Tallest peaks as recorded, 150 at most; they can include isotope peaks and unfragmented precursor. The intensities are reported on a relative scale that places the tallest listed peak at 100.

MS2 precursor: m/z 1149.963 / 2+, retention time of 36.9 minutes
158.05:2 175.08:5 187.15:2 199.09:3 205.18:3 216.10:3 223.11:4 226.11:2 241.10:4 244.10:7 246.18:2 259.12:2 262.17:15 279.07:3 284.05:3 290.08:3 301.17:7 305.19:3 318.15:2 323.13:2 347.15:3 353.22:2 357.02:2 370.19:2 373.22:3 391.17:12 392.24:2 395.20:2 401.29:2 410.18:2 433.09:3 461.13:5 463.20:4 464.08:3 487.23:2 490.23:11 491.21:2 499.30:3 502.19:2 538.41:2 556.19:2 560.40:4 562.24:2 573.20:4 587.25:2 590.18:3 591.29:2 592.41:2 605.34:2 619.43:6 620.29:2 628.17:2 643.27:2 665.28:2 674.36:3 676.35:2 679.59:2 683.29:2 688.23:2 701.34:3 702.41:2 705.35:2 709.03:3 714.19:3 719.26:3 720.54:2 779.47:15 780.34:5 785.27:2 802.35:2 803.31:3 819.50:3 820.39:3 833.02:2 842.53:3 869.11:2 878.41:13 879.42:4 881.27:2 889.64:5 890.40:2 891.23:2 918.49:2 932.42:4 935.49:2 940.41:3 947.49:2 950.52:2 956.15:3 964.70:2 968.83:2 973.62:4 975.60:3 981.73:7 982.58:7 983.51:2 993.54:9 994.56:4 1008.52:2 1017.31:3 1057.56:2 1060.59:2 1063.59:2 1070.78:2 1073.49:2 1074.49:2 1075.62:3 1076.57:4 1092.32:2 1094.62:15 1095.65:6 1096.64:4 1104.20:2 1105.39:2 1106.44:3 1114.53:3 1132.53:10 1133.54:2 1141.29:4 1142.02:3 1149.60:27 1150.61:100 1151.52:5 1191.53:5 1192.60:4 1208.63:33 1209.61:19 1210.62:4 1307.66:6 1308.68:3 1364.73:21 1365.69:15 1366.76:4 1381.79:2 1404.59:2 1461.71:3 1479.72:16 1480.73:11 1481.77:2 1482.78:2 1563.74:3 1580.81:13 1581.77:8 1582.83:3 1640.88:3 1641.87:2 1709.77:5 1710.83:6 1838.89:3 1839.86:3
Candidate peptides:
#1 NEGC(+57.02)EETDGVNTDVC(+57.02)EVESR (confident)
Molecular formula: C87H139N27O42S2
Intensity explained: 49%
Cleavages seen: 18 of 19
Protein match: Uncharacterized protein (Tb07.8P12.850, Q57TZ8)
Position in protein: 706-725
Taxon: Trypanosoma brucei
Residues whose order the peaks leave open: N1-E2
What each peak is: y1 = 175.08, a2 = 216.10, b2-H2O = 226.11, b2 = 244.10, y2 = 262.17, b3 = 301.17, y3-H2O = 373.22, y3 = 391.17, y3+i = 392.24, b4 = 461.13, y4 = 490.23, y4+i = 491.21, a5 = 562.24, b5-NH3 = 573.20, b5 = 590.18, y5 = 619.43, y5+i = 620.29, b6-H2O = 701.34, b6 = 719.26, y6 = 779.47, y6+i = 780.34, b7-H2O = 802.35, b7-NH3 = 803.31, b7 = 820.39, y7 = 878.41, y7+i = 879.42, b8-NH3 = 918.49, b8 = 935.49, y8 = 993.54, y8+i = 994.56, b10-H2O = 1073.49, b10-NH3 = 1074.49, y9-H2O = 1076.57, y9 = 1094.62, y9+i = 1095.65, p-H2O²⁺ = 1141.29, y10-NH3 = 1191.53, y10-NH3+i = 1192.60, y10 = 1208.63, y10+i = 1209.61, y11 = 1307.66, y11+i = 1308.68, y12 = 1364.73, y12+i = 1365.69, b13-NH3 = 1404.59, y13-H2O = 1461.71, y13 = 1479.72, y13+i = 1480.73, y14-NH3 = 1563.74, y14 = 1580.81, y14+i = 1581.77, y15 = 1709.77, y15+i = 1710.83, y16 = 1838.89, y16+i = 1839.86

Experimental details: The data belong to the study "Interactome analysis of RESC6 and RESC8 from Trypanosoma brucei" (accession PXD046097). Organism(s): Trypanosoma brucei. Enzyme: trypsin. Instrument: Orbitrap Fusion Lumos; fragmentation: HCD. Fragments were measured at unit resolution, so match them within 0.5 m/z.